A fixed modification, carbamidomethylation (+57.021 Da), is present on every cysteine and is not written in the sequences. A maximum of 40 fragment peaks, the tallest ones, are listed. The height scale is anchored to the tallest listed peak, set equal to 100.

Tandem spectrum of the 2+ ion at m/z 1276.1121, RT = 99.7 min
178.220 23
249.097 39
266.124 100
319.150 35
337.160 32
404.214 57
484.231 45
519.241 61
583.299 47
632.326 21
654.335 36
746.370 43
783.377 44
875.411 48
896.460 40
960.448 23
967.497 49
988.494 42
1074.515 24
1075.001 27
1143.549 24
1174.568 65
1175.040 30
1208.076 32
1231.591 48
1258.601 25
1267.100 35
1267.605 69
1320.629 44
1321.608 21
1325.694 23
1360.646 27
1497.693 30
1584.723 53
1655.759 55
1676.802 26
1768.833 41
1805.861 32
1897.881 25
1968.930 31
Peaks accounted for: 404.214 is y4 | 519.241 is y5 +D | 632.326 is y6 +I | 746.370 is y7 +N | 875.411 is y8 +E | 988.494 is y9 +L | 1174.568 is y10 +W | 1231.591 is y11 +G | 1360.646 is y12 +E | 1497.693 is y13 +H | 1584.723 is y14 +S | 1655.759 is y15 +A | 1768.833 is y16 +L | 1897.881 is y17 +E | 1968.930 is y18 +A | 1143.549 is y21 2+ +AFV | 266.124 is b2 +HQ | 337.160 is b3 +A | 484.231 is b4 +F | 583.299 is b5 +V | 654.335 is b6 +A | 783.377 is b7 +E | 896.460 is b8 +L | 967.497 is b9 +A | 1320.629 is b12 +SHE | 1676.802 is b15 +GWL | 1805.861 is b16 +E | 960.448 is b17 2+ +N | 1074.515 is b19 2+ +ID | 249.097 is b2-NH3 | 319.150 is b3-H2O | 1267.100 is precursor-H2O 2+ | 1267.605 is precursor-NH3 2+
Plausible peptides:
  HQAFVAELASHEGWLENIDAEGK (high, 99%)
Modified residues: none
Theoretical neutral mass: 2550.2139 Da
Error: -1.7 ppm
Explained intensity: 88%
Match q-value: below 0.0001
Order not shown by the fragments: H1-Q2, A20-K23

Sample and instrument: Organism: Homo sapiens. The sample: material: retinal pigment epithelium, organelle-enriched fraction; clinical group: early AMD (Minnesota Grading System stage 2). Digested with trypsin. Analysis was carried out on Orbitrap Fusion Lumos.